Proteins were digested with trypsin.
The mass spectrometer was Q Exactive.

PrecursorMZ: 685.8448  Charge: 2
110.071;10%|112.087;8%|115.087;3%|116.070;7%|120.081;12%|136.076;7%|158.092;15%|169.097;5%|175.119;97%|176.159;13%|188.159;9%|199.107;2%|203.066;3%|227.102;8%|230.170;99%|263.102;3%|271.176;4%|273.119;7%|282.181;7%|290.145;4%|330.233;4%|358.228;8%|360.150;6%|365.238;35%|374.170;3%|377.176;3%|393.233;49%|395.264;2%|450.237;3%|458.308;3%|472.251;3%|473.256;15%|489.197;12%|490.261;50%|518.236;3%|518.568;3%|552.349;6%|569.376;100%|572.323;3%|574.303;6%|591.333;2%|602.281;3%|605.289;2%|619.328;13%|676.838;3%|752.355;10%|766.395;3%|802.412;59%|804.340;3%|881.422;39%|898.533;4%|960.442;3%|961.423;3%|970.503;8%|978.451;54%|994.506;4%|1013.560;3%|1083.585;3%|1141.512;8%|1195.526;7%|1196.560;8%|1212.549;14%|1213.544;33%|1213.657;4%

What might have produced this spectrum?
[TMT6plex]-YPEFDLSDR
Est. probability: 99%
Could also be: none found

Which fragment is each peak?
Imm-R-NH3 112.087, Imm-F 120.081, Imm-Y 136.076, y1-NH3 158.092, y1 175.119, int PE-CO 199.107, int SD 203.066, int PE 227.102, cleaved tag 230.170, int FD 263.102, y2-NH3 273.119, y2 290.145, y3-NH3 360.150, a1 365.238, int PEF 374.170, y3 377.176, b1 393.233, y4-H2O 472.251, int PEFD 489.197, y4 490.261, a3 591.333, int PEFDL 602.281, y5 605.289, b3 619.328, prec-H2O++ 676.838, y6 752.355, b4 766.395, b5 881.422, y8-H2O 960.442, y8-NH3 961.423, y8 978.451, b6 994.506, b8 1196.560

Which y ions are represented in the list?
y1, y2, y3, y4, y5, y6 and y8.

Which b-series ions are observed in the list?
b1, b3, b4, b5, b6 and b8.